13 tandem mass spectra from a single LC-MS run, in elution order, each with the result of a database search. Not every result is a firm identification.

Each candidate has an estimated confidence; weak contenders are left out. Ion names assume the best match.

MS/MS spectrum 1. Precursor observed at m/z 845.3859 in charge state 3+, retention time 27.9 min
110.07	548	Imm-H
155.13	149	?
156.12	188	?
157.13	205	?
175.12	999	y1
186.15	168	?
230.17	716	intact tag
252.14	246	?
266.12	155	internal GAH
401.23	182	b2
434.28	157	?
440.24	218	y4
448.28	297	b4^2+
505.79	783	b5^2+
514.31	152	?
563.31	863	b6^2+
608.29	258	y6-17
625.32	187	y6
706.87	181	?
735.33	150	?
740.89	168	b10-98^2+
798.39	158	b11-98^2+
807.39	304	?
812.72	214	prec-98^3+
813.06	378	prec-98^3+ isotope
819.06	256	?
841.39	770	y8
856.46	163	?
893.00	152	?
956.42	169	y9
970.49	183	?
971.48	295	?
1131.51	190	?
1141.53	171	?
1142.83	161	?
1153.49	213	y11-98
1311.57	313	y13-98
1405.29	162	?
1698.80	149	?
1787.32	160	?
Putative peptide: [TMT6plex]-GNK[TMT6plex]HDDGTQS[Phospho]DSENAGAHR
ID confidence: 95%
Lower-ranked matches: [TMT6plex]-GNK[TMT6plex]HDDGT[Phospho]QSDSENAGAHR, 5%
The peaks do not settle the modification site.
Modifications: a TMT 6/10/11-plex tag on the N-terminus, a TMT 6/10/11-plex tag on K3 and phosphorylation on S10 | Calculated monoisotopic mass: 2533.1349 Da

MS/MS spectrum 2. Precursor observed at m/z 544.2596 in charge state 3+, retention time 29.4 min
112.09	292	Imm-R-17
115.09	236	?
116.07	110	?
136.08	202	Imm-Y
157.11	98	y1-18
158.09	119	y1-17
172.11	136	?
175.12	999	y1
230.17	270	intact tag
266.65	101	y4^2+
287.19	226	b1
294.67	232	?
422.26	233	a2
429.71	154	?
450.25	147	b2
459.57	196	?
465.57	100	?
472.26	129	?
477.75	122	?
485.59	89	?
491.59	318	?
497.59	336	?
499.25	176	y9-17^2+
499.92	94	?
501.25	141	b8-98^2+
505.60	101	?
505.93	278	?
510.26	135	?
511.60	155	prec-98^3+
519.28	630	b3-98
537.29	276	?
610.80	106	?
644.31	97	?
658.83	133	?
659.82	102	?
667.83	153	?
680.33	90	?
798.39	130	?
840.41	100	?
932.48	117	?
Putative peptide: [TMT6plex]-GYS[Phospho]PGRGDSNRR
ID confidence: 80%
Lower-ranked matches: [TMT6plex]-GYSPGRGDS[Phospho]NRR, 10%
The peaks do not settle the modification site.

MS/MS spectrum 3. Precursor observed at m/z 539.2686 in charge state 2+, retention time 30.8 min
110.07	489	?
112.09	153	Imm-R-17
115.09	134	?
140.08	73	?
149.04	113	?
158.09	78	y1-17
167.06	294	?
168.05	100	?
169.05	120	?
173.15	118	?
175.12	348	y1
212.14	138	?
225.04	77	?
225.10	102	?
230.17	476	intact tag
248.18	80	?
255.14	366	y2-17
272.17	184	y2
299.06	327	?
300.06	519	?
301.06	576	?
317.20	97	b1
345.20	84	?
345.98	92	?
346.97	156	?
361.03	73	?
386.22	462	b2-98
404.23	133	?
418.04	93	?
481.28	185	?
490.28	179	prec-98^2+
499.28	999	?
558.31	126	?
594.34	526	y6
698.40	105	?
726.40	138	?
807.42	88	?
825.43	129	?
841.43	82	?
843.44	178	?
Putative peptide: [TMT6plex]-SS[Phospho]PGPAPR
ID confidence: 99%
Lower-ranked matches: none
Modifications: a TMT 6/10/11-plex tag on the N-terminus and phosphorylation on S2 | Calculated monoisotopic mass: 1076.5219 Da | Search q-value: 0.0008

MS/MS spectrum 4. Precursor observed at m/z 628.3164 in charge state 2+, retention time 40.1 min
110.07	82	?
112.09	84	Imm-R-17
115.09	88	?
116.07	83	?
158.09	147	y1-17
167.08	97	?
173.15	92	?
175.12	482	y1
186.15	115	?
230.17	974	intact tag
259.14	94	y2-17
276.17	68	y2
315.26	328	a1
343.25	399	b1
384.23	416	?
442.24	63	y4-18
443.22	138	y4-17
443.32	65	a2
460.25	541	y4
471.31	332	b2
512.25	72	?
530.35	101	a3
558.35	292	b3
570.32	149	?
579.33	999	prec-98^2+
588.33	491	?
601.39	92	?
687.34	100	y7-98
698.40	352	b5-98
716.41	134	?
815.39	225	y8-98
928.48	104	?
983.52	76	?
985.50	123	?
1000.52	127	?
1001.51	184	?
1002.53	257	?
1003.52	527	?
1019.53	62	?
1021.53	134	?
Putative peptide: [TMT6plex]-LQSAS[Phospho]PSTR
ID confidence: 99%
Lower-ranked matches: none
Modifications: a TMT 6/10/11-plex tag on the N-terminus and phosphorylation on S5 | Calculated monoisotopic mass: 1254.6172 Da | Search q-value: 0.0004

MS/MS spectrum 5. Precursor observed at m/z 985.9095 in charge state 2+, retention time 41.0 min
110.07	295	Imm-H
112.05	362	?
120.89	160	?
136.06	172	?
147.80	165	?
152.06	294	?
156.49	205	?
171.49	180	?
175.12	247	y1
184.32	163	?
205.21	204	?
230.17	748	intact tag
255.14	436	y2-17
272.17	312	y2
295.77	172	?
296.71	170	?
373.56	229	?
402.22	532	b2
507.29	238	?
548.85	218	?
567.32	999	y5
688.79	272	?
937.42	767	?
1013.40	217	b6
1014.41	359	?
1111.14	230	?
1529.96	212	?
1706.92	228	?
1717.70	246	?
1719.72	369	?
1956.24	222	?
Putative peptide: [TMT6plex]-GDQC[Carbamidomethyl]C[Carbamidomethyl]YSHS[Phospho]PPTPR
ID confidence: 80%
Lower-ranked matches: [TMT6plex]-GDQC[Carbamidomethyl]C[Carbamidomethyl]YS[Phospho]HSPPTPR, 10%
The peaks do not settle the modification site.

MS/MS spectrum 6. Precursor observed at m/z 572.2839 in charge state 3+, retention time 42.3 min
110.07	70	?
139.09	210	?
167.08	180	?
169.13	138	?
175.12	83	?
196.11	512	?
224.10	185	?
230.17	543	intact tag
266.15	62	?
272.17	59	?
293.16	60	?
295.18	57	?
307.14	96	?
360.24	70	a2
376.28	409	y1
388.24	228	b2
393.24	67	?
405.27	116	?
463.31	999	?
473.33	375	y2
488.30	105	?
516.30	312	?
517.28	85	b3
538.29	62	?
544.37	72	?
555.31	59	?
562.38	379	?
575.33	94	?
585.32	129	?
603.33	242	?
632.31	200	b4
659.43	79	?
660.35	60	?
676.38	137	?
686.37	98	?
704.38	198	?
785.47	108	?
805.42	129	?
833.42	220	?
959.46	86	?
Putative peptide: [TMT6plex]-ASEDTTSGS[Phospho]PPK[TMT6plex]
ID confidence: 45%
Lower-ranked matches: [TMT6plex]-ASEDT[Phospho]TSGSPPK[TMT6plex], 15%; [TMT6plex]-ASEDTT[Phospho]SGSPPK[TMT6plex], 15%; [TMT6plex]-ASEDTTS[Phospho]GSPPK[TMT6plex], 10%
The peaks do not settle the modification site.

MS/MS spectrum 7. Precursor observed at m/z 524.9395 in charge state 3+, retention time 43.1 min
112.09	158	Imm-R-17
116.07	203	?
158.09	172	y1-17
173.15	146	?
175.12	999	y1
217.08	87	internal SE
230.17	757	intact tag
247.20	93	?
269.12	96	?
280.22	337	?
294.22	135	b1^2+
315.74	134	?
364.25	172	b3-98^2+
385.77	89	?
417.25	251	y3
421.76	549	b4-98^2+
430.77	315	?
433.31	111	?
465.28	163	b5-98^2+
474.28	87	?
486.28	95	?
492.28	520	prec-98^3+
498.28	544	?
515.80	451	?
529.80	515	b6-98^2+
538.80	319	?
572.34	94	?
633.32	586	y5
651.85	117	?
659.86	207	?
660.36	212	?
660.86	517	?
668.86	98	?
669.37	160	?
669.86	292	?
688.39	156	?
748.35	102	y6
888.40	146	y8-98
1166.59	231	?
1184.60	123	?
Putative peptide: [TMT6plex]-K[TMT6plex]AS[Phospho]DSELER
ID confidence: 99%
Lower-ranked matches: none
Modifications: a TMT 6/10/11-plex tag on the N-terminus, a TMT 6/10/11-plex tag on K1 and phosphorylation on S3 | Calculated monoisotopic mass: 1571.7962 Da

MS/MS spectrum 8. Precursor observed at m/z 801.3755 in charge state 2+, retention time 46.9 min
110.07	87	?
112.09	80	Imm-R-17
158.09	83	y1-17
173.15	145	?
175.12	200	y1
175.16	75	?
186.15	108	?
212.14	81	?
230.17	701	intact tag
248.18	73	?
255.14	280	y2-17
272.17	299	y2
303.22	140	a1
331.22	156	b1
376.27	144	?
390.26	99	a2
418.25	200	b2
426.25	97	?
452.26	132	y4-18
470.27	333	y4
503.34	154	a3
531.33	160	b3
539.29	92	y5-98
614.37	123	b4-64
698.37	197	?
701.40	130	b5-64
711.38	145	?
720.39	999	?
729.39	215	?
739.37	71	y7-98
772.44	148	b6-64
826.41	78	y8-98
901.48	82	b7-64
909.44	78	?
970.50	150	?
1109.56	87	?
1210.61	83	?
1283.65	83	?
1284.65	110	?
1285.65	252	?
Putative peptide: [TMT6plex]-TSLM[Oxidation]SAES[Phospho]PTPR
ID confidence: 90%
Lower-ranked matches: [TMT6plex]-TSLM[Oxidation]SAESPT[Phospho]PR, 10%
The peaks do not settle the modification site.
Modifications: a TMT 6/10/11-plex tag on the N-terminus, oxidation on M4 and phosphorylation on S8 | Calculated monoisotopic mass: 1600.7371 Da

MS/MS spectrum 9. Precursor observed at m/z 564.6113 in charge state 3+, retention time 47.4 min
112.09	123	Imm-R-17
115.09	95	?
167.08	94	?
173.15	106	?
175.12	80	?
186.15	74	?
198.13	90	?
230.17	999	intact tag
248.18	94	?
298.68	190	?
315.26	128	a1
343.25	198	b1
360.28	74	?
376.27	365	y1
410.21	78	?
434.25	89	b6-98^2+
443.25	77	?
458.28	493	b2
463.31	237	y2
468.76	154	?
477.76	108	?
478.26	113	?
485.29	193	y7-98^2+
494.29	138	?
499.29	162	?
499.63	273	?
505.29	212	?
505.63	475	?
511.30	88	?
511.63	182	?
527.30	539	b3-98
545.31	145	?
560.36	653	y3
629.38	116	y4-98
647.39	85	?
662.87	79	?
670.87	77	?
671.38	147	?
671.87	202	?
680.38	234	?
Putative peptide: [TMT6plex]-LDS[Phospho]PSRS[Phospho]PSK[TMT6plex]
ID confidence: 60%
Lower-ranked matches: [TMT6plex]-LDS[Phospho]PS[Phospho]RSPSK[TMT6plex], 30%; [TMT6plex]-LDSPS[Phospho]RS[Phospho]PSK[TMT6plex], 5%
The peaks do not settle the modification site.

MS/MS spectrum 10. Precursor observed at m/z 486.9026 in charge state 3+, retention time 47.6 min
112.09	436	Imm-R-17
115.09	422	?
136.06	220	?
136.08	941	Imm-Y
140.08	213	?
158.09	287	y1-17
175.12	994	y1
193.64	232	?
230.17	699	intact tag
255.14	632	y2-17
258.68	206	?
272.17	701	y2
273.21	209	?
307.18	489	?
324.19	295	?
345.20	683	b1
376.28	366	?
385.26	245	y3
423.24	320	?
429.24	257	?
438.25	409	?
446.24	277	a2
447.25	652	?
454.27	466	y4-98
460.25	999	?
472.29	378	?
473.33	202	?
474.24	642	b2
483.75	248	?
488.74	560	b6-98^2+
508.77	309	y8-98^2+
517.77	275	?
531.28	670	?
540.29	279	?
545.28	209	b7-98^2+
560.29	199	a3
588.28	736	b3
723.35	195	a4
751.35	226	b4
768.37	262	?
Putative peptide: [TMT6plex]-DENYRS[Phospho]LPR
ID confidence: 99%
Lower-ranked matches: none
Modifications: a TMT 6/10/11-plex tag on the N-terminus and phosphorylation on S6 | Calculated monoisotopic mass: 1457.6867 Da | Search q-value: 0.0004

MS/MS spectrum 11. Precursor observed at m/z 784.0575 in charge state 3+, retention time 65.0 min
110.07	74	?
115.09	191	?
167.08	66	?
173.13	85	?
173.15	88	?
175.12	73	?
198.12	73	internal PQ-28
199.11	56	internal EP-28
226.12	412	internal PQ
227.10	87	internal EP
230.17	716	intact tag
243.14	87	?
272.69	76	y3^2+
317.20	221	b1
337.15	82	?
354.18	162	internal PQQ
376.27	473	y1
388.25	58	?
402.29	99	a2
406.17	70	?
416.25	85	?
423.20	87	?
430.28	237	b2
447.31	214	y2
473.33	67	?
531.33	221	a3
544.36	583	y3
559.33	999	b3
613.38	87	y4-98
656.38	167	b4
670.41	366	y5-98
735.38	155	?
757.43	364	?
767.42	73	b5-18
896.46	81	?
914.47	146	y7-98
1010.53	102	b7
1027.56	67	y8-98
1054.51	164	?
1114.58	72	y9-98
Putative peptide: [TMT6plex]-SLEPEPQQSLEDGS[Phospho]PAK[TMT6plex]
ID confidence: 99%
Lower-ranked matches: none
Modifications: a TMT 6/10/11-plex tag on the N-terminus, phosphorylation on S14 and a TMT 6/10/11-plex tag on K17 | Calculated monoisotopic mass: 2349.1507 Da

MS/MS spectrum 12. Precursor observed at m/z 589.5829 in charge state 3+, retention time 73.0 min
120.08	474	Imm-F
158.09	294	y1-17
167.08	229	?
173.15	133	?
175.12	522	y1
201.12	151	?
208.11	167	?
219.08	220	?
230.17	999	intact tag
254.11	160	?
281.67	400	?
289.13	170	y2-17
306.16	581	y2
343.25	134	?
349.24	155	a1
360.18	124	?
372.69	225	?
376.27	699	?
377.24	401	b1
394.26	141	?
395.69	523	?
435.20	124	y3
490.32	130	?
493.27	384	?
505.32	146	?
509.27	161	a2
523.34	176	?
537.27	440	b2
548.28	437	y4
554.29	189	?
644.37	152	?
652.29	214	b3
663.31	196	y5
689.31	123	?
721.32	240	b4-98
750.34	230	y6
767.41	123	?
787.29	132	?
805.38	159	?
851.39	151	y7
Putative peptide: [TMT6plex]-FC[Carbamidomethyl]DS[Phospho]PTSDLEMR
ID confidence: 98%
Lower-ranked matches: none
Modifications: a TMT 6/10/11-plex tag on the N-terminus, carbamidomethylation on C2 and phosphorylation on S4 | Calculated monoisotopic mass: 1765.7255 Da | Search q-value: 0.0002

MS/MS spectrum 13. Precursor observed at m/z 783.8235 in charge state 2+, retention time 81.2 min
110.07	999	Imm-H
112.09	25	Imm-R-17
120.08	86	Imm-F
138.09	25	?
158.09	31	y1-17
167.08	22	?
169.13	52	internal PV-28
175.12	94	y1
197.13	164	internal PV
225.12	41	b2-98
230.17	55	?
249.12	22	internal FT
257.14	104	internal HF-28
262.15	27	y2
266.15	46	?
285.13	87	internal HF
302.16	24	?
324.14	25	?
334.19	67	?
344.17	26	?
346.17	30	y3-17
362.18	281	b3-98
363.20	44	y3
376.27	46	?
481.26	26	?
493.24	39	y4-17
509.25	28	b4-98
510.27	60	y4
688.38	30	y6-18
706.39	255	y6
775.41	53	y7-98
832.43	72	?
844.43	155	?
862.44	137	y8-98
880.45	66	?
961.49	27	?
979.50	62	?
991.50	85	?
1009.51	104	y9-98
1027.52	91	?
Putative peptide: [Acetyl]-S[Phospho]IHFSS[Phospho]PVFTSR
ID confidence: 95%
Lower-ranked matches: none
Modifications: acetylation on the N-terminus, phosphorylation on S1 and phosphorylation on S6 | Calculated monoisotopic mass: 1565.6317 Da

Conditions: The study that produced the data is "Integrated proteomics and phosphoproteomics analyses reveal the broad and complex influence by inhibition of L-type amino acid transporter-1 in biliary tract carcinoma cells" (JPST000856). Source organism: Homo sapiens. Protease for the digest: trypsin. The instrument in this experiment was Q Exactive.